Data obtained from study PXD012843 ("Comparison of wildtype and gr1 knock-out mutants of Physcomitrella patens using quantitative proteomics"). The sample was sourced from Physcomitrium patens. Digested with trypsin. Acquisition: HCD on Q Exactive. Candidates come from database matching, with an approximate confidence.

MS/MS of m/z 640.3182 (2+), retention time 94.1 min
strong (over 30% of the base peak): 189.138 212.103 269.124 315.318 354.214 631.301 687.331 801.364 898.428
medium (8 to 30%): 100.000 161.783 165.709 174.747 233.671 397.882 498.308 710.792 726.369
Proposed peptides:
- GPNLPNPVDGDGK | 0.90
Modifications: none
Calculated monoisotopic mass: 1278.6204 Da
Explained intensity: 48%
Bonds covered: 4 of 12
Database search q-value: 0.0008
Protein's organism: Physcomitrium patens
Residues whose order the peaks leave open: G1-N3, P7-K13
Annotation:
m/z 687.331: y7
m/z 801.364: y8
m/z 898.428: y9
m/z 269.124: b3
m/z 631.301: p-H2O++
m/z 212.103: PN internal